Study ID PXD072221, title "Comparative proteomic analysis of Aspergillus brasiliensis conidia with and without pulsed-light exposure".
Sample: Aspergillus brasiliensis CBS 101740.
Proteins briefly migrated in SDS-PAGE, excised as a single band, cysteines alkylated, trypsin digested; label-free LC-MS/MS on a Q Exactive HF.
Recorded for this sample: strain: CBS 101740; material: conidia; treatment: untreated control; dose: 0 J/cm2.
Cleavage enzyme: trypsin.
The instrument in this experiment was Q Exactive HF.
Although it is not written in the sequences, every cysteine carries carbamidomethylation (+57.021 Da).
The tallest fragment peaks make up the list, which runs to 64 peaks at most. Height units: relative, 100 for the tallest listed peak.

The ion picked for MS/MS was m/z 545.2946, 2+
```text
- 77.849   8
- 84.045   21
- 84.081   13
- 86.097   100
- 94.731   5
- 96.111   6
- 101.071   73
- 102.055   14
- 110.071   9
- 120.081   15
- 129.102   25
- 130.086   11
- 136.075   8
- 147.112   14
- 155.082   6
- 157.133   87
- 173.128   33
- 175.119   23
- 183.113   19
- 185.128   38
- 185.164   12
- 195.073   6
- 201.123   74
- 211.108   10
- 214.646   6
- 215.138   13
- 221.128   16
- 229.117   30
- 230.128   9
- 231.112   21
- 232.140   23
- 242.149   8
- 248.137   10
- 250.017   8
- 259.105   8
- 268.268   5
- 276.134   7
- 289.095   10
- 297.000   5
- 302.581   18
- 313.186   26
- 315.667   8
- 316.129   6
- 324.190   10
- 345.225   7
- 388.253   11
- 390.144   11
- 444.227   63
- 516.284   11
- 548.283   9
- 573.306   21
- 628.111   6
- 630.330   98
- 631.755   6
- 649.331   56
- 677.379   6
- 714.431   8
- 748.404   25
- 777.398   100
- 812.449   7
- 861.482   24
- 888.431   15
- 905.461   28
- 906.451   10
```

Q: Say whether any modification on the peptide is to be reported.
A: Negative.

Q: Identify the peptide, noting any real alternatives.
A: AIQFGGGNIGR
Reliability: 0.99
Next best: -

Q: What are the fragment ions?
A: imm. Q-NH3 at 84.05, imm. L/I at 86.10, imm. Q at 101.07, imm. F at 120.08, a2 at 157.13, y1 at 175.12, b2 at 185.13, y2 at 232.14, internal IQ at 242.15, internal QF-CO at 248.14, internal QF at 276.13, b3 at 313.19, y7 2+ at 315.67, y3 at 345.23, y5 at 516.28, y6 at 573.31, y7 at 630.33, y8 at 777.40, y9-NH3 at 888.43, y9 at 905.46

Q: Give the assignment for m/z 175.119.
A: The peak at m/z 175.119 belongs to y1, i.e. the last residue (R), charge 1+.

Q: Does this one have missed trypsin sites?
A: No missed cleavages.